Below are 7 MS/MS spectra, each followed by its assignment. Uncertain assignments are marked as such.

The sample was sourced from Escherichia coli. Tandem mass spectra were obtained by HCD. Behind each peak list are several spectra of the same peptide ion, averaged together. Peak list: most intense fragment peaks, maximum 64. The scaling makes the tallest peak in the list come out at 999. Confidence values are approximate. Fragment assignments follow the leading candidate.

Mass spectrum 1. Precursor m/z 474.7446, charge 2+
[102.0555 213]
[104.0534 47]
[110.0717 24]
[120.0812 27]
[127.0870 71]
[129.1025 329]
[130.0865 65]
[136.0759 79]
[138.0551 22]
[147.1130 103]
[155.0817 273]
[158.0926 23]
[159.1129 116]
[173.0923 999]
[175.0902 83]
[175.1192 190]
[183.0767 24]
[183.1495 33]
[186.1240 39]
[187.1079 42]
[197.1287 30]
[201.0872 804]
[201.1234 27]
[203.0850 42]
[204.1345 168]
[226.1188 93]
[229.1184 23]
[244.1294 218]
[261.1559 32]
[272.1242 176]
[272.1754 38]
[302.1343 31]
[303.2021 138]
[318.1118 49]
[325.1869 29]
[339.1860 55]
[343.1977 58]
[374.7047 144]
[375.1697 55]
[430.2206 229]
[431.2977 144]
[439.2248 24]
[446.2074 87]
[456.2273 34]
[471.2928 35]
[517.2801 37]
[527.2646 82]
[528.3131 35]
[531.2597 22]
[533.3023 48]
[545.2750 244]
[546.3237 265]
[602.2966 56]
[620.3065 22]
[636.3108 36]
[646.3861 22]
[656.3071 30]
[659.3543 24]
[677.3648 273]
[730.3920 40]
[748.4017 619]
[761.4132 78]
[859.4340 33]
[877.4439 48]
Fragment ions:
102.0555 → immonium E
104.0534 → immonium M
129.1025 → y1-H2O
130.0865 → y1-NH3
147.1130 → y1
173.0923 → a2
175.0902 → int AM-CO
183.0767 → b2-H2O
186.1240 → y2-H2O
187.1079 → y2-NH3
201.0872 → b2
203.0850 → int AM
204.1345 → y2
244.1294 → a3
272.1242 → b3
303.2021 → y3
318.1118 → int AMD
339.1860 → y6(2+)
343.1977 → int DKV
374.7047 → y7(2+)
375.1697 → int MDK
430.2206 → y8-H2O(2+)
431.2977 → y4
439.2248 → y8(2+)
446.2074 → int AMDK
528.3131 → y5-H2O
546.3237 → y5
659.3543 → y6-H2O
677.3648 → y6
730.3920 → y7-H2O
748.4017 → y7
859.4340 → y8-H2O
877.4439 → y8
Call: AEAMDKVGK
Match confidence: 99%
Modifications: none
Monoisotopic mass: 947.4746 Da
Bonds covered: 8 of 8
Species: Escherichia coli

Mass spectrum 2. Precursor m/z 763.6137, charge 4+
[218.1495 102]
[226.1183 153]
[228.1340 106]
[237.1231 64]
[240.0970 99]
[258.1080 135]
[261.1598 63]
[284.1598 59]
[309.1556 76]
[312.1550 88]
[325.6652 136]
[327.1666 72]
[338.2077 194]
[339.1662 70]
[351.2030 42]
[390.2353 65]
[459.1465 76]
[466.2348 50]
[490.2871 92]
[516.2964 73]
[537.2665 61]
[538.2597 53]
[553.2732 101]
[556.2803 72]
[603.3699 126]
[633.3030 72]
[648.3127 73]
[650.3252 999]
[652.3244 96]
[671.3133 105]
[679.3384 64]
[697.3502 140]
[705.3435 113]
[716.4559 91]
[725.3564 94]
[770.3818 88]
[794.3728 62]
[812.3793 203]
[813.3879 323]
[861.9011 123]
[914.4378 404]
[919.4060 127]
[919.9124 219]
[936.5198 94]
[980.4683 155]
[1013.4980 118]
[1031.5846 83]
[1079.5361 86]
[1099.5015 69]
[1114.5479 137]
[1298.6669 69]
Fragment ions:
226.1183 → int PQ
240.0970 → b3-H2O
258.1080 → b3
309.1556 → int PQT-H2O
325.6652 → y5(2+)
327.1666 → int PQT
459.1465 → int DNND
466.2348 → y3
553.2732 → y4
633.3030 → y5-NH3
650.3252 → y5
652.3244 → int PQTLDP
679.3384 → b7-H2O
697.3502 → b7
794.3728 → b8-H2O
812.3793 → b8
813.3879 → y6
914.4378 → y7
980.4683 → b10
1013.4980 → y8
1079.5361 → b11
1114.5479 → y9
Call: AADPQTLDPAVTIDNNDWTVTYPSYQR
Match confidence: 90%
Modifications: none
Monoisotopic mass: 3050.4258 Da
Bonds covered: 12 of 26
Species: Escherichia coli

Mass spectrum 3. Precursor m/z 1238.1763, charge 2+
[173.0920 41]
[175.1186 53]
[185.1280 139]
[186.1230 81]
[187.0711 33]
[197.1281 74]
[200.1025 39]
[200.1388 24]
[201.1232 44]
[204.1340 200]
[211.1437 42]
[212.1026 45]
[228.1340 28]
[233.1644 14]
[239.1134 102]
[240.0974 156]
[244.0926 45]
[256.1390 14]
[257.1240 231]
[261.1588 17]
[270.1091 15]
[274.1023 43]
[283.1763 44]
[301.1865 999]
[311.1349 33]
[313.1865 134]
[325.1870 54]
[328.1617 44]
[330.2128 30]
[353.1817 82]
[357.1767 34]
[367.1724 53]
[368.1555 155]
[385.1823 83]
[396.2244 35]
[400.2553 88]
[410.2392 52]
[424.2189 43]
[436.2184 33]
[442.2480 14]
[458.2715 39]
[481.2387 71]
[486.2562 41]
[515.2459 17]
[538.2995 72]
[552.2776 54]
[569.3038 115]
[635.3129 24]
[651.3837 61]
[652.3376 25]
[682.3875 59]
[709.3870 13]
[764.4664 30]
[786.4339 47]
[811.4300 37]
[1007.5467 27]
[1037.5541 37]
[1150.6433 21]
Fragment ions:
185.1280 → b2
186.1230 → y2-H2O
187.0711 → int GE
197.1281 → int VP
200.1025 → int AQ
201.1232 → int LS
204.1340 → y2
211.1437 → int PL
257.1240 → int QQ
274.1023 → int SGE
283.1763 → y3-H2O
301.1865 → y3
313.1865 → b3
328.1617 → int AQQ
385.1823 → int QQQ
400.2553 → y4
410.2392 → int PLAQ
424.2189 → b4-NH3
538.2995 → int PLAQQ
552.2776 → b5-NH3
569.3038 → b5
651.3837 → int PLAQQI
682.3875 → b6
786.4339 → y8
811.4300 → b7
Call: AIQQQIEN(deam)PLAQQILSGELVPGK
Match confidence: 90%
Modifications: deamidation on N8
Monoisotopic mass: 2474.3381 Da
Bonds covered: 9 of 22
Species: Escherichia coli

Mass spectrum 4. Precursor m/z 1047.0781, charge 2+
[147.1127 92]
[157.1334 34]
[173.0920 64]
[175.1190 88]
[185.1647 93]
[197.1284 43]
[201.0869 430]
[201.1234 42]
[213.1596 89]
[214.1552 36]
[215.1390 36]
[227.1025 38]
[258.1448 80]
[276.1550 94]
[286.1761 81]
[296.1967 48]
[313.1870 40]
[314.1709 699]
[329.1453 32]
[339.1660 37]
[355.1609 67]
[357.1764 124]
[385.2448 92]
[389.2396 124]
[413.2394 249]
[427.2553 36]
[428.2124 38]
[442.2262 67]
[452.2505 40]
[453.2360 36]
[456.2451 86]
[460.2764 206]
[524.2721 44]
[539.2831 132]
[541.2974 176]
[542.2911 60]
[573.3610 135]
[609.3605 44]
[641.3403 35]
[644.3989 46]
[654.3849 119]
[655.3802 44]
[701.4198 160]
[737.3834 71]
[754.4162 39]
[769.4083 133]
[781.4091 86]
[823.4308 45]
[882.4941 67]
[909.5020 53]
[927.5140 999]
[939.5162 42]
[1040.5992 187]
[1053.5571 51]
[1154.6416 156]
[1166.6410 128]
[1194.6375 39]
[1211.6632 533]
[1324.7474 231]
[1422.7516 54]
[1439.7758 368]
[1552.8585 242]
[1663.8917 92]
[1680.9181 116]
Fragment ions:
147.1127 → y1
173.0920 → a2
185.1647 → int IV-CO
201.0869 → b2
213.1596 → int IV
227.1025 → int PE
258.1448 → y2-H2O
276.1550 → y2
286.1761 → a3
313.1870 → int GALA
314.1709 → b3
355.1609 → int PEGA
357.1764 → int QLD
385.2448 → a4
389.2396 → y3
413.2394 → b4
427.2553 → int LALE
456.2451 → int VQLD
460.2764 → y4
524.2721 → b5-NH3
539.2831 → int PEGALA
541.2974 → b5
573.3610 → y5
644.3989 → y6
654.3849 → b6
655.3802 → b6 iso1
701.4198 → y7
769.4083 → b7
882.4941 → b8
909.5020 → y9-H2O
927.5140 → y9
939.5162 → b9
1040.5992 → y10
1053.5571 → b10
1154.6416 → y11
1166.6410 → b11
1194.6375 → y12-NH3
1211.6632 → y12
1324.7474 → y13
1422.7516 → y14-NH3
1439.7758 → y14
1552.8585 → y15
1663.8917 → y16-NH3
1680.9181 → y16
Call: AEIVQLDLGNLPEGALALEK
Match confidence: 99%
Modifications: none
Monoisotopic mass: 2092.1416 Da
Bonds covered: 17 of 19
Species: Escherichia coli

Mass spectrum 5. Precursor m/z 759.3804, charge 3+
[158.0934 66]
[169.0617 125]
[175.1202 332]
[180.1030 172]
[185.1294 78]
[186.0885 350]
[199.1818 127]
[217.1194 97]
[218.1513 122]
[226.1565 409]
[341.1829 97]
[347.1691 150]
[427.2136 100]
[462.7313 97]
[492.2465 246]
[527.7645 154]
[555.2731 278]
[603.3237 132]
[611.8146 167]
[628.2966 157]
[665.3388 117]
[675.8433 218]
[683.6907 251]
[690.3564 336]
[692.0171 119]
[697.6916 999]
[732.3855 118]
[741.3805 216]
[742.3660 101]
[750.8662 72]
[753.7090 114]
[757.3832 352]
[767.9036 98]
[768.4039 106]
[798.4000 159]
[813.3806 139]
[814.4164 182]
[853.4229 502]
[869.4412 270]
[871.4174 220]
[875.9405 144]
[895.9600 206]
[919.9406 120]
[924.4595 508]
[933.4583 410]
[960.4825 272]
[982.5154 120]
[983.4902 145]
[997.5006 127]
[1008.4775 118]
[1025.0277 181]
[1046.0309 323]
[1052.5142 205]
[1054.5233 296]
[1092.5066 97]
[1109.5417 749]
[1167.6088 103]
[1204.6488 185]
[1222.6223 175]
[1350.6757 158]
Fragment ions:
158.0934 → a2
169.0617 → b2-NH3
175.1202 → y1
185.1294 → int AL
186.0885 → b2
226.1565 → int PK
341.1829 → int PKD
347.1691 → y3
427.2136 → y7(2+)
462.7313 → y8(2+)
492.2465 → b10(2+)
527.7645 → b11(2+)
555.2731 → y10(2+)
603.3237 → y5
611.8146 → y11(2+)
628.2966 → int PKDSEA
665.3388 → y19(3+)
675.8433 → y13(2+)
690.3564 → y6
697.6916 → y20(3+)
732.3855 → y14(2+)
753.7090 → parent-NH3(3+)
767.9036 → y15(2+)
768.4039 → y15(2+) iso1
813.3806 → b8
853.4229 → y7
875.9405 → y17(2+)
924.4595 → y8
933.4583 → y18(2+)
983.4902 → b10
997.5006 → y19(2+)
1046.0309 → y20(2+)
1052.5142 → y9
1054.5233 → b11
1092.5066 → y10-NH3
1109.5417 → y10
1167.6088 → b12
1222.6223 → y11
1350.6757 → y13
Call: ANPKDSEALGALGQAYSQKGDR
Match confidence: 99%
Modifications: none
Monoisotopic mass: 2275.1193 Da
Bonds covered: 17 of 21
Species: Escherichia coli

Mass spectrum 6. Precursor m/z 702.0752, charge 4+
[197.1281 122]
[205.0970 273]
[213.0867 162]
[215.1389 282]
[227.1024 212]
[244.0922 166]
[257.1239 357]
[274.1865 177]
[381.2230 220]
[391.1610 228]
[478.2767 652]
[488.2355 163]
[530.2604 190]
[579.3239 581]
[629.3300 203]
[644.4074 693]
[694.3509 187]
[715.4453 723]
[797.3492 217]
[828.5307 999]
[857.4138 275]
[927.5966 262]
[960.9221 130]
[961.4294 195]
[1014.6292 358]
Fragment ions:
257.1239 → b3
381.2230 → y3
478.2767 → y4
530.2604 → int PN(deam)GFL
579.3239 → y5
629.3300 → int PN(deam)GFLV
694.3509 → y6
797.3492 → y14-NH3(2+)
857.4138 → y7
960.9221 → y16(2+)
961.4294 → y16(2+) iso1
Call: AANPN(deam)GFLVYFSDHGEEVYDTPPHK
Match confidence: 90%
Modifications: deamidation on N5
Monoisotopic mass: 2804.2718 Da
Bonds covered: 7 of 24
Species: Escherichia coli

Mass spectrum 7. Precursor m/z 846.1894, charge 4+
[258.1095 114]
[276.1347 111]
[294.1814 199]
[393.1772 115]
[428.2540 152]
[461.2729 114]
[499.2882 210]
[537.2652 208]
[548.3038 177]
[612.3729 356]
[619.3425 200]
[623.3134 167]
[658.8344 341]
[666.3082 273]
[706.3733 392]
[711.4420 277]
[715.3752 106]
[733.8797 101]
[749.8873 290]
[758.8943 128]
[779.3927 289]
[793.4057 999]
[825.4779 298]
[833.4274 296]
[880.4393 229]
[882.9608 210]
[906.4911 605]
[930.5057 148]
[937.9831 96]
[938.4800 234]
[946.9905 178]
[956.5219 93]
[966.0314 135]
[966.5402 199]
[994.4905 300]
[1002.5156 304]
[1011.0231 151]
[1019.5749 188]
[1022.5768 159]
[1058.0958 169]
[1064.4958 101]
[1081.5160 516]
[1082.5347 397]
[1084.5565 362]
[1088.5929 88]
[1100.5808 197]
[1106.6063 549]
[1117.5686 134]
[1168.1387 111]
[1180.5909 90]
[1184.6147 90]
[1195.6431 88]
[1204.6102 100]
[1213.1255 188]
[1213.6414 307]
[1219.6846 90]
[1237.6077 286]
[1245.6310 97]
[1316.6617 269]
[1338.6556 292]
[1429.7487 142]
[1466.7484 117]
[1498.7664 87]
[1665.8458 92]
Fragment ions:
276.1347 → int FQ
294.1814 → y2
428.2540 → b4
499.2882 → b5
537.2652 → y4
612.3729 → b6
666.3082 → y5
711.4420 → b7
733.8797 → y13(2+)
779.3927 → y6
833.4274 → y15(2+)
880.4393 → y7
882.9608 → y16(2+)
937.9831 → y17-H2O(2+)
938.4800 → y17-NH3(2+)
946.9905 → y17(2+)
994.4905 → y8
1002.5156 → y18-NH3(2+)
1011.0231 → y18(2+)
1064.4958 → y9-NH3
1081.5160 → y9
1082.5347 → y9 iso1
1084.5565 → y19(2+)
1180.5909 → y10
1184.6147 → y21(2+)
1204.6102 → y22-NH3(2+)
1213.1255 → y22(2+)
1213.6414 → y22(2+) iso1
1237.6077 → y11
1338.6556 → y12
1466.7484 → y13
1665.8458 → y15
Call: ADKIAIVN(deam)MGSLFQQVAQKTGVSNTLENEFK
Match confidence: 75%
Close rivals: ADKIAIVNMGSLFQ(deam)QVAQKTGVSNTLENEFK, probability 20%
Localization is not certain.
Species: Escherichia coli